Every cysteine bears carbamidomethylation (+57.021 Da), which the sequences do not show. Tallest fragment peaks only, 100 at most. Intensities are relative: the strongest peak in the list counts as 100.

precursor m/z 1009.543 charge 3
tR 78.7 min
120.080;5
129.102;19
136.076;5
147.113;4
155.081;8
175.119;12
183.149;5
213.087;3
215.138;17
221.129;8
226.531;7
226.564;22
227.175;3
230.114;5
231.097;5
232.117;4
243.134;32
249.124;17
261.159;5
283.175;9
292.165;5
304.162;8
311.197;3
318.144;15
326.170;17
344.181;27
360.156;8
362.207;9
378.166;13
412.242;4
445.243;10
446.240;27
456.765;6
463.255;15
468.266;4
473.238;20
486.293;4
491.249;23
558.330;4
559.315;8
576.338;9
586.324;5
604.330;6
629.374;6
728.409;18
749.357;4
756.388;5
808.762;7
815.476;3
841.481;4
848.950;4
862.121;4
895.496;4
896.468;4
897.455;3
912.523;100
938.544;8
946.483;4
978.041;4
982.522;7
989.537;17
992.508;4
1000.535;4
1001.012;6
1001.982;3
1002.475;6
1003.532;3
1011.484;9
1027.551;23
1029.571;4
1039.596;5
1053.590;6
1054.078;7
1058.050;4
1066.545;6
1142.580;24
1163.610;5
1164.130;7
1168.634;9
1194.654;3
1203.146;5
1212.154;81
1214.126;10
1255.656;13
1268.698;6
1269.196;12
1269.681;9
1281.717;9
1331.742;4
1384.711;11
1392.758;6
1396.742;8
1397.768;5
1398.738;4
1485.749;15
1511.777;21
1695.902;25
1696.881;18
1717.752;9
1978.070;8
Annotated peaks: 175.119: y1+ +R | 629.374: y5+ | 815.476: y7+ +SV | 912.523: y8+ +P | 456.765: y8++ | 1027.551: y9+ +D | 1142.580: y10+ +D | 1255.656: y11+ +I | 1384.711: y12+ +E | 1485.749: y13+ +T | 1695.902: y15+ +PI | 1978.070: y18+ +PGK | 989.537: y18++ | 1053.590: y19++ +K | 1163.610: y21++ +GY | 1212.154: y22++ +P | 1268.698: y23++ +L | 1392.758: y25++ +TF | 243.134: b2+ +IE | 344.181: b3+ +T | 491.249: b4+ +F | 604.330: b5+ +L | 1331.742: b12+ | 1000.535: b18++ | 1058.050: b19++ +D | 895.496: y8-NH3+ | 1203.146: y22-H2O++ | 326.170: b3-H2O+ | 473.238: b4-H2O+ | 586.324: b5-H2O+ | 215.138: a2+ | 463.255: a4+ | 576.338: a5+ | 1003.532: precursor-H2O+++ | 155.081: int. PG | 213.087: int. DP | 221.129: int. TF-CO | 231.097: int. ET | 249.124: int. TF | 261.159: int. FL | 283.175: int. KPG | 292.165: int. YK | 318.144: int. PGY | 360.156: int. ETF-H2O | 362.207: int. TFL | 378.166: int. ETF | 446.240: int. PGYK | 120.080: imm. F | 136.076: imm. Y | 1269.196: y23++ isotope
Likeliest peptide: IETFLPGYKPGKPITEIDDPSVQNLVR
Probability: 99%
Share of listed intensity explained: 67%
Backbone bonds with an ion: 17 of 26
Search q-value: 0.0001
Organism: Fervidobacterium pennivorans
Neutral mass: 3025.607 Da

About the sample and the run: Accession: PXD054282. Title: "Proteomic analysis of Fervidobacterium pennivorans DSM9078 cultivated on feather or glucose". The sample comes from Fervidobacterium pennivorans DSM 9078. The sample: strain: DSM 9078; genome: CP003260. The sample was digested using trypsin. These spectra were measured on Orbitrap Exploris 480.